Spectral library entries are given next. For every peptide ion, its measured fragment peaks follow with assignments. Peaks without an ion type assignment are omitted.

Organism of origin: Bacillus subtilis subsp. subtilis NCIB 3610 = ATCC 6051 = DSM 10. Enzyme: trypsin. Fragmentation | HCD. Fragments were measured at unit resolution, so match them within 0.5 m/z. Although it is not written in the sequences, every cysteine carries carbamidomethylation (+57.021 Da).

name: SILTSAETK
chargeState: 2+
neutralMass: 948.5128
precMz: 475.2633
x: [750.35,749.29,731.26,637.13,636.18,535.24,466.19,448.26,377.14,359.11,314.23,248.23,230.17,201.06]
intensity: [28,97,14,15,58,25,8,10,8,9,7,100,17,33]
assignment: ["y7 iso1","y7","y7-H2O","y6 iso1","y6","y5","parent-H2O++","y4","y3","y3-H2O","b3","y2","y2-H2O","b2"]
How sure: 99%

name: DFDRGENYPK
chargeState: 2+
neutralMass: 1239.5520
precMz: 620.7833
x: [998.43,997.33,980.31,961.30,835.30,834.29,817.21,806.27,720.26,707.19,563.35,534.27,521.21,432.35,407.18,263.07,244.20,235.16,226.15]
intensity: [24,56,5,4,7,49,3,4,15,4,28,6,5,17,7,4,100,14,22]
assignment: ["b8 iso1","b8","b8-NH3","y8-NH3","b7 iso1","b7","b7-NH3","a7","b6","y6","y9++","b4","y4","y7++","y3","b2","y2","a2","y2-H2O"]
How sure: 99%